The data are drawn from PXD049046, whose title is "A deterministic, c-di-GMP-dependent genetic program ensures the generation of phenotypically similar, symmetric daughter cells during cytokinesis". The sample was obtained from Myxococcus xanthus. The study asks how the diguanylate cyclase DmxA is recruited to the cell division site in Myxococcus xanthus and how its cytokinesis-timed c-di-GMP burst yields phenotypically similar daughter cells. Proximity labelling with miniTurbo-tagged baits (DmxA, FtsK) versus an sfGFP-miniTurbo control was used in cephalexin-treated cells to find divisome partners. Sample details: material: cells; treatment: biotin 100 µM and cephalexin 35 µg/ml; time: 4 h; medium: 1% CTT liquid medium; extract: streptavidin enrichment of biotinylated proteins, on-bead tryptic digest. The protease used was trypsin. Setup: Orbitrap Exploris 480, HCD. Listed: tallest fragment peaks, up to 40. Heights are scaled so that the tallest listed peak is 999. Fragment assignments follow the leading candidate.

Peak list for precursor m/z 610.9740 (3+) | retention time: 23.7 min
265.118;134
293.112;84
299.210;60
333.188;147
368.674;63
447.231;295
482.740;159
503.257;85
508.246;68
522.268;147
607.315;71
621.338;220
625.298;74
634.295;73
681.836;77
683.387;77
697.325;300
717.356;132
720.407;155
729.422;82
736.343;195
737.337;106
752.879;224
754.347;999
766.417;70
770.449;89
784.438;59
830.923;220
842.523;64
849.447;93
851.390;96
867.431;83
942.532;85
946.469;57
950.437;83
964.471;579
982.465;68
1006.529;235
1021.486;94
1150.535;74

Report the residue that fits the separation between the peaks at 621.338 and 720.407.
The spacing comes out at 99.069. That corresponds to valine (V), residue mass 99.068.

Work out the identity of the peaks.
- 333.188: y3
- 447.231: y4
- 697.325: y6
- 754.347: y7
- 867.431: y8
- 982.465: y9
- 522.268: b5
- 621.338: b6
- 720.407: b7
- 849.447: b8
- 964.471: b9
- 482.740: b9²⁺
- 736.343: y7-H2O
- 368.674: y7-H2O²⁺
- 946.469: b9-H2O

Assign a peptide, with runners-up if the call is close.
LN(+0.98)GHVVVEDLGSYNGTR
Match probability: 0.85
Lower-ranked matches: none in contention

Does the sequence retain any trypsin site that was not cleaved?
It has none.

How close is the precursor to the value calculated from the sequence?
Calculation gives m/z 610.9709, hence an error of +5.1 ppm.